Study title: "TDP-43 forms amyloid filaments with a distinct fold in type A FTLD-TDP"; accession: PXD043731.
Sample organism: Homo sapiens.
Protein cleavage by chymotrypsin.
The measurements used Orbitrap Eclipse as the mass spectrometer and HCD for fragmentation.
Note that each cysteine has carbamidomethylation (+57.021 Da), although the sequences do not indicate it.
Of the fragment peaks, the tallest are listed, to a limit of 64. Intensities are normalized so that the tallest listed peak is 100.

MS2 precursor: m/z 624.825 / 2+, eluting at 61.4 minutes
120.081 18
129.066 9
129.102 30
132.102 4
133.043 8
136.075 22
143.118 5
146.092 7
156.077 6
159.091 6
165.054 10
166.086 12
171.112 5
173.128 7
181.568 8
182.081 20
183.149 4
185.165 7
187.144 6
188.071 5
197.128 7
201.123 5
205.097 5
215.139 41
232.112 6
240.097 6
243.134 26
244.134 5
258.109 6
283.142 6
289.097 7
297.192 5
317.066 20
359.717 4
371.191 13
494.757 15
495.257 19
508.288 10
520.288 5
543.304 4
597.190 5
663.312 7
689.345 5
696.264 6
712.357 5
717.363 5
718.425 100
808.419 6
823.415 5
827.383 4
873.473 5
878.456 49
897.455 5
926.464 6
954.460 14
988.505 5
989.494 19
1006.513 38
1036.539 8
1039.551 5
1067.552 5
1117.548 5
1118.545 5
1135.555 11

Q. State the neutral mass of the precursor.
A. 1247.635 Da; that is (m/z − 1.00728) times 2.

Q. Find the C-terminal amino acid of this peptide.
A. Y = tyrosine.

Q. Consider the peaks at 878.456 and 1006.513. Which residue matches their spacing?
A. Between the peaks lies a gap of 128.057, matching glutamine (Q), for which the residue mass is 128.059.

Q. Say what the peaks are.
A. y1 +Y 182.08 | y4 +RGL 508.29 | y6 +PI 718.43 | y6^2+ 359.72 | y7 +C 878.46 | y8 +Q 1006.51 | y9 +E 1135.56 | b2 +LE 243.13 | b3 +Q 371.19 | b7 897.46 | y8-NH3 989.49 | y9-H2O 1117.55 | a2 215.14 | int(GL-CO) 143.12 | int(GL) 171.11 | int(EQ-H2O) 240.10 | int(EQ) 258.11 | int(QC) 289.10 | Imm-C(cam) 133.04 | Imm-Y 136.08 | y9-H2O iso1 1118.55

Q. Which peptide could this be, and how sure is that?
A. LEQCPIRGLY, 0.99

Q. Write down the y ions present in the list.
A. y1, y4, y6, y7, y8 and y9.